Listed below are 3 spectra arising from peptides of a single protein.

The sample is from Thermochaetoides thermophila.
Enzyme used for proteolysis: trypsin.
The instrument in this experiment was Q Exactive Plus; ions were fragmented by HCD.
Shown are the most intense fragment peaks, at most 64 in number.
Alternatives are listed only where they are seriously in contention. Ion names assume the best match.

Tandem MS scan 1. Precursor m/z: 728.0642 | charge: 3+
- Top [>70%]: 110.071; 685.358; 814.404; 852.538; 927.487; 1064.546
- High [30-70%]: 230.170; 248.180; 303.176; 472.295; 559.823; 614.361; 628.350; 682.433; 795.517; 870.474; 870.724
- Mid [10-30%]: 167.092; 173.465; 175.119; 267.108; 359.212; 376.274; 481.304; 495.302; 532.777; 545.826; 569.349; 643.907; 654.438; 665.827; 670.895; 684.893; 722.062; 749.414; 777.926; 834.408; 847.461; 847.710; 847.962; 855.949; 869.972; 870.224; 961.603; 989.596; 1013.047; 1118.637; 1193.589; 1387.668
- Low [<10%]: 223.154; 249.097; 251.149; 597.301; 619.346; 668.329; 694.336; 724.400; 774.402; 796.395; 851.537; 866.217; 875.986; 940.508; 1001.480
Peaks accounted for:
ion	m/z
imm(H)	110.07
y1	175.12
int HL-CO	223.15
cleaved tag	230.17
int HE-H2O	249.10
int HL	251.15
int HE	267.11
y2	303.18
b1	359.21
b2	472.30
b7++	495.30
y9++	532.78
b8++	559.82
b3	569.35
y10++	597.30
b9-H2O++	619.35
a4	654.44
y11++	665.83
y6-NH3	668.33
b4	682.43
b10++	684.89
y6	685.36
y12++	694.34
p-H2O+++	722.06
b11++	749.41
b12++	777.93
b5	795.52
y7-H2O	796.40
y7	814.40
b6	852.54
y15++	855.95
b14++	875.99
y8	927.49
b15++	940.51
a7	961.60
b7	989.60
y9	1064.55
b8	1118.64
y10	1193.59
y12	1387.67
Candidate: [+229.1629]-ELPIIGHEHLEGPVEQR
Confidence: 0.99
Next best: none found

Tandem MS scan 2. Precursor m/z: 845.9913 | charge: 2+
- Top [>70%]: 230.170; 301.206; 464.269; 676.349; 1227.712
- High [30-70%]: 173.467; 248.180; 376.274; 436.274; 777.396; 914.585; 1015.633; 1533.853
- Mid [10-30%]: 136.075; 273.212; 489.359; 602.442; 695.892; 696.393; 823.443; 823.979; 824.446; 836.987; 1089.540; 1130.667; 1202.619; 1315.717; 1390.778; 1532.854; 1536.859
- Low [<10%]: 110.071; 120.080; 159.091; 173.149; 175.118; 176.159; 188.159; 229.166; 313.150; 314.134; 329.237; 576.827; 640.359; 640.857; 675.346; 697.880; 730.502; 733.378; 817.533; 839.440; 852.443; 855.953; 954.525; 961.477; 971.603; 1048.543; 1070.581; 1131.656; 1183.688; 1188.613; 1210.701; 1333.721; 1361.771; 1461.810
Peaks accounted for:
ion	m/z
imm(Y)	136.08
cleaved tag	230.17
a1	273.21
b1	301.21
int PSQ	313.15
int PDT	314.13
y1	376.27
a2	436.27
b2	464.27
y2	489.36
y3	602.44
b4	676.35
y10++	695.89
y10++ iso1	696.39
y4	730.50
b5	777.40
y5	817.53
p-H2O++	836.99
y6	914.59
b7	961.48
y7	1015.63
b8	1089.54
y8	1130.67
b9	1202.62
y9	1227.71
b10	1315.72
y10	1390.78
Candidate: [+229.1629]-AYPDTPSQLLK[+229.1629]
Confidence: 0.99
Next best: none found

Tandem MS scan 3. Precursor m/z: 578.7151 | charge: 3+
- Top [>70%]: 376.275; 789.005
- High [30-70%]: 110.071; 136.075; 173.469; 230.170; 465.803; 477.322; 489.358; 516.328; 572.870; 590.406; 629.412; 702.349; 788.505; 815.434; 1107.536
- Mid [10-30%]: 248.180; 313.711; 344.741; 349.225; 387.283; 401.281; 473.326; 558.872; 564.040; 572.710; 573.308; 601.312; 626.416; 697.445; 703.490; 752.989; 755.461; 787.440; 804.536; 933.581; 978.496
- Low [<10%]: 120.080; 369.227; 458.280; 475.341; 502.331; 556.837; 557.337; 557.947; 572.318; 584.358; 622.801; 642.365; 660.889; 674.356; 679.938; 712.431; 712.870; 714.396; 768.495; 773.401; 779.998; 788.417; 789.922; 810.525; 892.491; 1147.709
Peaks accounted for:
ion	m/z
cleaved tag	230.17
b2++	344.74
y1	376.28
b3++	401.28
b4++	465.80
y2	477.32
b5++	516.33
p-H2O+++	572.71
b6++	572.87
y3	590.41
b7++	629.41
b8++	679.94
y4	703.49
y5	804.54
y6	933.58
y8	1147.71
Candidate: [+229.1629]-K[+229.1629]TIETLLTK[+229.1629]
Confidence: 0.99
Next best: none found
Probable second peptide in the scan: [+229.1629]-LDDEIYEHLK[+229.1629], 3+, precursor 578.32. Ions: b2 458.28, y2 489.36, b3 573.31, y3 626.42, b4 702.35, y4 755.46, b5 815.43, b6 978.50, b7 1107.54

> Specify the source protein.
Large ribosomal subunit protein mL50 (CTHT_0044990, G0S991, Chaetomium thermophilum).

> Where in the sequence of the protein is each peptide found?
ELPIIGHEHLEGPVEQR (393-409), AYPDTPSQLLK (611-621), KTIETLLTK (1118-1126).

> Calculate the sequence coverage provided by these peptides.
The protein has 1139 residues and they cover 37 of them (3%).